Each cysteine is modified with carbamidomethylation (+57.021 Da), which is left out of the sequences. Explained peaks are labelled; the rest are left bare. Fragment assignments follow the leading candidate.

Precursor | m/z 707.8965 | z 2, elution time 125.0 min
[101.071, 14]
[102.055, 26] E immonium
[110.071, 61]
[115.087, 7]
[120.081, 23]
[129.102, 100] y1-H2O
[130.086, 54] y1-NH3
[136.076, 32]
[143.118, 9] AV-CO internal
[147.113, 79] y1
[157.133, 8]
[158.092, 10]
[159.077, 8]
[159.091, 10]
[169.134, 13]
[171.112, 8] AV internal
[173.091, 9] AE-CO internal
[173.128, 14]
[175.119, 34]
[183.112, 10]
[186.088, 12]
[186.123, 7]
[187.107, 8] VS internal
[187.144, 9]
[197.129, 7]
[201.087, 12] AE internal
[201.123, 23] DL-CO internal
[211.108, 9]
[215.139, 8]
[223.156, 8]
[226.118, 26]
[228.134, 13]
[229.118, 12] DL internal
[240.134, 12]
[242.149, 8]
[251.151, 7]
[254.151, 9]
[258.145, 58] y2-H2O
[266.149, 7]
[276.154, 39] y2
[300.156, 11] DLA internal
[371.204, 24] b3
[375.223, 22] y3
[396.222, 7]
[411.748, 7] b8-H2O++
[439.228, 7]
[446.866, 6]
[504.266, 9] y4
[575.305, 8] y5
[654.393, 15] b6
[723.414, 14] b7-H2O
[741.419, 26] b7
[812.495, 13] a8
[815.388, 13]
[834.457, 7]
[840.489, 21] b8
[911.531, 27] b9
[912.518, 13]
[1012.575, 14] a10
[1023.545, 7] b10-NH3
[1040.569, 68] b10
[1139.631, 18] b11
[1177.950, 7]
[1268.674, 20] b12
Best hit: RVDLAVSVAEVEK (confidence 0.99)
Modified residues: none; Calculated monoisotopic mass: 1413.7827 Da; Share of listed intensity explained: 63%; Bonds covered: 8 of 12; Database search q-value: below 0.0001; Protein match: Trigger factor (tig, Q7WK84); Species: Bordetella bronchiseptica

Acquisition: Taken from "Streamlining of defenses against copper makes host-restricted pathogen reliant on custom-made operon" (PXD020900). The sample under study is from Bordetella bronchiseptica. Proteins were subjected to digestion with trypsin. Recorded on Q Exactive.